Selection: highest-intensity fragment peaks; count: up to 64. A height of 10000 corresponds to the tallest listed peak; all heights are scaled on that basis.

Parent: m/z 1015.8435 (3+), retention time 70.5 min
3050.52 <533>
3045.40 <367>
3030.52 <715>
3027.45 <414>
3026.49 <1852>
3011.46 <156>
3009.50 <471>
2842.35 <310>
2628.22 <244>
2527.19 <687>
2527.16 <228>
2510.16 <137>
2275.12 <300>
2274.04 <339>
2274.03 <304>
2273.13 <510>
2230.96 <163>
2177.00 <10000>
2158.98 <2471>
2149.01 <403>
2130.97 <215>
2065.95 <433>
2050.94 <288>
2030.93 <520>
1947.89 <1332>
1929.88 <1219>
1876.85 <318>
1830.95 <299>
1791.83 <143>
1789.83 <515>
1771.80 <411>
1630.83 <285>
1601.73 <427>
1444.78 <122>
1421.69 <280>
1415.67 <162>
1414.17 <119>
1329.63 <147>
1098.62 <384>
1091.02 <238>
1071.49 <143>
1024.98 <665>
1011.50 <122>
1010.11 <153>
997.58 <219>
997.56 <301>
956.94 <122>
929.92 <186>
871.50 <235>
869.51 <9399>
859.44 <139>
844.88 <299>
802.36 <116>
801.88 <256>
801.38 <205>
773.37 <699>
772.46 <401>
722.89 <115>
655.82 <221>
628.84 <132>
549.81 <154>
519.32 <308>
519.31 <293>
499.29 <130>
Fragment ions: b21 at 2177.00, y9 at 869.51, b21-H2O at 2158.98, b19 at 1947.89, b19-H2O at 1929.88, b7 at 773.37, b25 at 2527.19, b20++ at 1024.98, b20-H2O at 2030.93, b17 at 1789.83, y23 at 2273.13, b15 at 1601.73, b17-H2O at 1771.80, a21 at 2149.01, y8 at 772.46, y11 at 1098.62, b22 at 2274.04, b18 at 1876.85, b28 at 2842.35, y10 at 997.56, b16++ at 844.88, y19 at 1830.95, y5 at 519.31, y17 at 1630.83, b28++ at 1421.69, b26 at 2628.22, b12-H2O++ at 655.82, b15++ at 801.38, b18-H2O++ at 929.92, b13 at 1415.67, y11++ at 549.81, y18++ at 859.44, b25-NH3 at 2510.16, y13++ at 628.84, y10++ at 499.29, y15 at 1444.78, y15++ at 722.89
Rank 1: KDGETELPDMVISGESTSATQPPGVTTLGK
Confidence: 99%
Also possible: none in contention
Modified residues: none
Calculated mass: 3044.4860 Da
Precursor mass error: +7.4 ppm
Matched intensity: 80%
Bond coverage: 15 of 29
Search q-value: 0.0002

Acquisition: Protease for the digest: trypsin. What were the spectra measured on? timsTOF HT.